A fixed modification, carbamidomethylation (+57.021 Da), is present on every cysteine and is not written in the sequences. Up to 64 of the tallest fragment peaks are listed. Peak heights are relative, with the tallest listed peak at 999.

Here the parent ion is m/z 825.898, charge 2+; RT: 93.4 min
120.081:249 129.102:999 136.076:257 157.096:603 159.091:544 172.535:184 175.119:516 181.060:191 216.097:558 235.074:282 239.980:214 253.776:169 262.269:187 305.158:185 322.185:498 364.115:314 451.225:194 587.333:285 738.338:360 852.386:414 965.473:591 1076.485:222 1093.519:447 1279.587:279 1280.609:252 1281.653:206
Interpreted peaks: Imm-F 120.081, a2 129.102, b2 157.096, Imm-W 159.091, y1 175.119, internal SQ 216.097, y2-NH3 305.158, y2 322.185, y3 451.225, y6 738.338, y7 852.386, y8 965.473, y9-NH3 1076.485, y9 1093.519, y10 1279.587
Match: GVSQWQLNSAEEFR
Match probability: 99%
Monoisotopic mass: 1649.7798 Da
Intensity explained: 72%
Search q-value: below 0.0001
Source protein: hydrogenase (acceptor) (hybC, B4F2X0)
Residues: 136-149
Protein's organism: Proteus mirabilis
Measured neutral mass: 1649.781 Da
Residues the ladder does not order: G1-V2, S3-Q4, S9-E11

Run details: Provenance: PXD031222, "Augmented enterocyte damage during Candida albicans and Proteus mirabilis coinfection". Species listed for the study: Candida albicans and Proteus mirabilis HI4320. Pellets were bead-beaten in SDS lysis buffer; supernatants were concentrated on C4 SPE. Proteins were reduced, alkylated, acetone-precipitated and digested with trypsin/LysC. Nano-LC on a 50 cm C18 column, positive ESI, Q Exactive HF data-dependent Top15 HCD, label-free. Sample details: strain: HI4320; medium: KBM cell culture medium; treatment: none (unconditioned medium); time: 5 h. Proteolytic enzyme: trypsin. Instrument of acquisition: Q Exactive HF.